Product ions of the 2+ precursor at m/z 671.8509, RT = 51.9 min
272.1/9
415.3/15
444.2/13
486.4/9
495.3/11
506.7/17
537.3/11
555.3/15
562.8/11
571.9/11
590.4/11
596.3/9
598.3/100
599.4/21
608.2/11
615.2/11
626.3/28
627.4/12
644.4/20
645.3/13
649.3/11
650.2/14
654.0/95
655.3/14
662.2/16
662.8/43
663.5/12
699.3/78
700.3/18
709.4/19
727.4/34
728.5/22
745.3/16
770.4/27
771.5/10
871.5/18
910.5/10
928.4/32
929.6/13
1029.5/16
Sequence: LSLTGTATPDNPR [confident]
Monoisotopic mass: 1341.6888 Da | Error: -1.2 ppm | Intensity explained: 61% | Backbone bonds with an ion: 8 of 12 | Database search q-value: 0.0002 | Organism: Myxococcus xanthus | Precursor neutral mass: 1341.687 Da
Annotated peaks: 272.1 y2 | 598.3 y5 | 699.3 y6 | 770.4 y7 | 871.5 y8 | 928.4 y9 | 1029.5 y10 | 571.9 y11++ | 415.3 b4 | 644.4 b7 | 745.3 b8 | 555.3 b6-H2O | 626.3 b7-H2O | 727.4 b8-H2O | 444.2 a5 | 662.8 p-H2O++ | 599.4 y5 M+1 | 627.4 b7-H2O M+1 | 700.3 y6 M+1 | 771.5 y7 M+1

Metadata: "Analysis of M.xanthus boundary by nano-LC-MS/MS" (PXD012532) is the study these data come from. organism=Myxococcus xanthus DK 1622. Experimental condition: strain: DK1622; material: colony cells from interaction zone; medium: CTT agar (1.5%); pairing: wild type with wild type (non-boundary); genotype: wild type. Digestion protease: trypsin. Precursors were fragmented using CID; instrument: LTQ Orbitrap Velos. Expect fragment mass errors of up to 0.5 m/z.